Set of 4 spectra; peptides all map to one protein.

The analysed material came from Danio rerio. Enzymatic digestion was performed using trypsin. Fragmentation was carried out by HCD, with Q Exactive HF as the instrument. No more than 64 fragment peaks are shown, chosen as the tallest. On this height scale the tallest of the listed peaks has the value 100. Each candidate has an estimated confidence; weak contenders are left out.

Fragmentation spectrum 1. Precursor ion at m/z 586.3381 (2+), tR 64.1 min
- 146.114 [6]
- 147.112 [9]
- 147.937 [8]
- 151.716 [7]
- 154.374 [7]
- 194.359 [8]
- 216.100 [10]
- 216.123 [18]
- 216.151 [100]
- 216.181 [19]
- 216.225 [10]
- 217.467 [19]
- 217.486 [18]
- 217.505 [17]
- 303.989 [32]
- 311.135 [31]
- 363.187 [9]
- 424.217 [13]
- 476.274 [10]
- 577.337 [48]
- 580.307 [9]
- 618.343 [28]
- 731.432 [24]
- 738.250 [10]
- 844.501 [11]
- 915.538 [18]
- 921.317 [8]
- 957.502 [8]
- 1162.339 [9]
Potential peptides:
  QQALLAAISEK (firm)
Ion assignments: y1+ 147.112; y3+ 363.187; y4+ 476.274; y6+ 618.343; y7+ 731.432; y8+ 844.501; y9+ 915.538; b3-NH3+ 311.135; b4-NH3+ 424.217; precursor-H2O++ 577.337

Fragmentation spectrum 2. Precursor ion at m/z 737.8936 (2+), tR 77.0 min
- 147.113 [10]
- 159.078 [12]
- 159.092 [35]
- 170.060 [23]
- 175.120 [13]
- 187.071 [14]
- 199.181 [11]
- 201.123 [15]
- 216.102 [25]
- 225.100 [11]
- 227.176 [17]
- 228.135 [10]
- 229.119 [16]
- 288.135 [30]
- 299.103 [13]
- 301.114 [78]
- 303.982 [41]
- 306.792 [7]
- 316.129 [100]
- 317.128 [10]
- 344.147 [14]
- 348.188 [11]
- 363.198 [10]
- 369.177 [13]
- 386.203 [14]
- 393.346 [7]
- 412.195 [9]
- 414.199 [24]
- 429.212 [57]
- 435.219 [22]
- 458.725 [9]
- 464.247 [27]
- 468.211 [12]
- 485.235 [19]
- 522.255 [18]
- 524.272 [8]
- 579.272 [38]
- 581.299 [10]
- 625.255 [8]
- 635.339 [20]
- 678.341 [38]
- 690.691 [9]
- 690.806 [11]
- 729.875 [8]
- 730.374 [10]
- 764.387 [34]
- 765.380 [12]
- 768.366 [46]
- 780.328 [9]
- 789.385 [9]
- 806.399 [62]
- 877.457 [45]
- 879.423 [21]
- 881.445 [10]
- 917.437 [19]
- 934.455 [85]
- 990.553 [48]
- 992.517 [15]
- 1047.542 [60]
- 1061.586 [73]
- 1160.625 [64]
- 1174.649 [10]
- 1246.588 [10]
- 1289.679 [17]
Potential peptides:
  DANIALLELSSSNK (firm)
Ion assignments: y1+ 147.113; y3+ 348.188; y4+ 435.219; y5+ 522.255; y6+ 635.339; y7+ 764.387; y8+ 877.457; y9+ 990.553; y10+ 1061.586; b2+ 187.071; b3+ 301.114; b4+ 414.199; b5+ 485.235; b5-NH3+ 468.211; b6-NH3+ 581.299; a2+ 159.078; a4+ 386.203
Another precursor seems to contribute: WELLQQVDTSTR, charge 2, m/z 738.38; its peaks: y1+ 175.120; b2+ 316.129; y3+ 363.198; b3+ 429.212; y4+ 464.247; y5+ 579.272; y6+ 678.341; y7+ 806.399; y8+ 934.455; y9+ 1047.542; y10+ 1160.625

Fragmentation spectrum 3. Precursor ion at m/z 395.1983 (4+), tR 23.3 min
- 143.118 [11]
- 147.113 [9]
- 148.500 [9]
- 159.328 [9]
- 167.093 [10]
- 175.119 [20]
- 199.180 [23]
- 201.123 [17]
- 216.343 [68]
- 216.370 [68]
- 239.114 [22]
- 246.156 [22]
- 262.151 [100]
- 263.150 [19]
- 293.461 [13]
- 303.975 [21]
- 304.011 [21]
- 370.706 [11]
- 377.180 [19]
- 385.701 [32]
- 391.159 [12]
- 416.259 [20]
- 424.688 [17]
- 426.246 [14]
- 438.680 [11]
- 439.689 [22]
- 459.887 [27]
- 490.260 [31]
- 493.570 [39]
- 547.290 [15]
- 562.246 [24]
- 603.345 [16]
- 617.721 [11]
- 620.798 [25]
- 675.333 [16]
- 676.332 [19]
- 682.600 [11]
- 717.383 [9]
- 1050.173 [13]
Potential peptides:
  VTHEENQHLLDSR (firm)
Ion assignments: y1+ 175.119; y2+ 262.151; y3+ 377.180; y4+ 490.260; y5+ 603.345; y6++ 370.706; y10++ 620.798; y11+++ 459.887; y12+++ 493.570; b2+ 201.123

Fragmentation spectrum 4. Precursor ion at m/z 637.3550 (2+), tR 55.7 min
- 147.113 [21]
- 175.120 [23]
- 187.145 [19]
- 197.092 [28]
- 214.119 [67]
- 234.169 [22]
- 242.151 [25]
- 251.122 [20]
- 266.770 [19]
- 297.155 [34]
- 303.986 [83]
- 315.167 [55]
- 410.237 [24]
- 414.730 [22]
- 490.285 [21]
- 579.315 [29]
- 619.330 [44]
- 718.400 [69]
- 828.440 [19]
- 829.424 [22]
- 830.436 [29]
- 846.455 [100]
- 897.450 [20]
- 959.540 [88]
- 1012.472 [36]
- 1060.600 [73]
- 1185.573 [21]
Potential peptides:
  VNTLQVELTEK (firm)
Ion assignments: y1+ 147.113; y4+ 490.285; y5+ 619.330; y6+ 718.400; y7+ 846.455; y8+ 959.540; b2+ 214.119; b3+ 315.167; y7-H2O+ 828.440; y7-NH3+ 829.424; y7-H2O++ 414.730; b2-NH3+ 197.092; b3-H2O+ 297.155; b4-H2O+ 410.237; internal-LQ 242.151

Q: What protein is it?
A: ERC protein 2 isoform X1 (erc2, A0AB32U3W7).

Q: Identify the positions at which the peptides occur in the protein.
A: VTHEENQHLLDSR (212-224), VNTLQVELTEK (644-654), QQALLAAISEK (918-928), DANIALLELSSSNK (929-942).

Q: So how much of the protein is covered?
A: 4%, that is 49 of 1168 residues.